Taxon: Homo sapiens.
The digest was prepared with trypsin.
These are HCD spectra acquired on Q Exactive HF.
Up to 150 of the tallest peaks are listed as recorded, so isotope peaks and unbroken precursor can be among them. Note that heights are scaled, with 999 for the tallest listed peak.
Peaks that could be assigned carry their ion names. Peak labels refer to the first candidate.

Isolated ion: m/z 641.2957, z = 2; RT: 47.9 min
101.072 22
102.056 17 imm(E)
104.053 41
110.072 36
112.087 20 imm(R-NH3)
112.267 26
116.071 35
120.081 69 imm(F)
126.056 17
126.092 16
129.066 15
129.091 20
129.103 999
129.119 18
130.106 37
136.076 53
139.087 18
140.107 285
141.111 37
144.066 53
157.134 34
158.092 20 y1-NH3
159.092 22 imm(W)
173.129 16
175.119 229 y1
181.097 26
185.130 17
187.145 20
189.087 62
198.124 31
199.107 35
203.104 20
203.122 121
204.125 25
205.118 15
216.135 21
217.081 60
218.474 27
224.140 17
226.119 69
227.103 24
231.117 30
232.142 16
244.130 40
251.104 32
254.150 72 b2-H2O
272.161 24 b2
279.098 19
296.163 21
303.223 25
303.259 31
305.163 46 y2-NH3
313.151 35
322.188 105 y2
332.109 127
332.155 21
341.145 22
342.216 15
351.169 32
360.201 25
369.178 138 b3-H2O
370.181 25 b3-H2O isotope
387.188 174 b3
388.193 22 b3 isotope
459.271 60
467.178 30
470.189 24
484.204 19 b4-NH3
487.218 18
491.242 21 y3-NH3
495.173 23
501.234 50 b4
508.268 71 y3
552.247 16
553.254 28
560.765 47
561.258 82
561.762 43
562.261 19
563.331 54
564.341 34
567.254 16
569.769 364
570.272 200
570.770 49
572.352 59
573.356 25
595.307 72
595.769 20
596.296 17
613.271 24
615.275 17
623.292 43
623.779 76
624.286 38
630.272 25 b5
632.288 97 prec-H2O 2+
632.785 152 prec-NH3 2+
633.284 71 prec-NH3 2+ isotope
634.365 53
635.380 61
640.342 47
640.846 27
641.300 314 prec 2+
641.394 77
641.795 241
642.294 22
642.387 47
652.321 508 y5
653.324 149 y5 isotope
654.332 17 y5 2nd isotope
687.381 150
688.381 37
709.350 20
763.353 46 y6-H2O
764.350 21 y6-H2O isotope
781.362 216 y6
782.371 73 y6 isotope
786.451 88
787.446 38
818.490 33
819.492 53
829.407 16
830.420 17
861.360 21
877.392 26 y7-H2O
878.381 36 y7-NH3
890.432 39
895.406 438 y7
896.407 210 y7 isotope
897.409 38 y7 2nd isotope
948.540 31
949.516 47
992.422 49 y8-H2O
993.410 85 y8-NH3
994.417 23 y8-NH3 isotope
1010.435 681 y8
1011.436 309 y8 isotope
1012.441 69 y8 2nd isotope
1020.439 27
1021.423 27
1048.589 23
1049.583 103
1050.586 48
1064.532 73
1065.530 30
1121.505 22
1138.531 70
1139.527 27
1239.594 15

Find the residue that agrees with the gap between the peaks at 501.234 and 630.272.
Delta = 129.038; match: glutamate (E) (residue mass 129.043).

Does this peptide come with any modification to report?
Yes: propionylation on K2.

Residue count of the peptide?
Number of residues: 10.

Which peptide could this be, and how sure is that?
SK(prop)DNEGSWFR
P(correct): 90%